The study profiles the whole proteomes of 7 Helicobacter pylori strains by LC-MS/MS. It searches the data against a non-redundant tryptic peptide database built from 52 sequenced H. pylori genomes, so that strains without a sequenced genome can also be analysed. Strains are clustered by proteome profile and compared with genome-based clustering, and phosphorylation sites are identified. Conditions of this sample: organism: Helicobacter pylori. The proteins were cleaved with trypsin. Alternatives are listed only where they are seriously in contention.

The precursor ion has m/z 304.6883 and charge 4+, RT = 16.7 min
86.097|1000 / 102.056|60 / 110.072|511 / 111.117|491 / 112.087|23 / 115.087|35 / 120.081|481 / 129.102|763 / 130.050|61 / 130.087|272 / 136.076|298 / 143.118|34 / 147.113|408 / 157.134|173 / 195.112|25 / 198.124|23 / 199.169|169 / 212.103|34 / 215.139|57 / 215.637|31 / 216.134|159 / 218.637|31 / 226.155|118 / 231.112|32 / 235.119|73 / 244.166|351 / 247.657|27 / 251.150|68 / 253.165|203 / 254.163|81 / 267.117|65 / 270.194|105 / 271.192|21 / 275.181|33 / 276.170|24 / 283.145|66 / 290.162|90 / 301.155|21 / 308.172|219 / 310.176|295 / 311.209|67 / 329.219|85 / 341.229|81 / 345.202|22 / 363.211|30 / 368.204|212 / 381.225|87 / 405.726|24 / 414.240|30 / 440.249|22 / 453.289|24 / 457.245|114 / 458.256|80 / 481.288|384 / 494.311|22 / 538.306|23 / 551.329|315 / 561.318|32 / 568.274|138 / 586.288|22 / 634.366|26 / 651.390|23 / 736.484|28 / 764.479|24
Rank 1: ALRPNLGLHPK
Assignment confidence: very high
Alternatives: none found
Modifications: none; Molecular formula: C55H94N18O13; Calculated monoisotopic mass: 1214.7248 Da; Error: -0.6 ppm; Explained intensity: 56%; Cleavages seen: 6 of 10; From protein: Pseudaminic acid synthase (pseI, O24980); Position in protein: 301-311
Peak identities: 86.097 is L/I immonium, 129.102 is y1-H2O, 110.072 is H immonium, 147.113 is y1, 481.288 is LRPN internal, 244.166 is y2, 551.329 is y5, 130.087 is y1-NH3, 308.172 is GLH internal, 368.204 is RPN internal, 157.134 is a2, 226.155 is y2-H2O, 381.225 is y3, 341.229 is b3, 247.657 is y4²⁺, 276.170 is y5²⁺, 112.087 is R-NH3 immonium, 494.311 is y4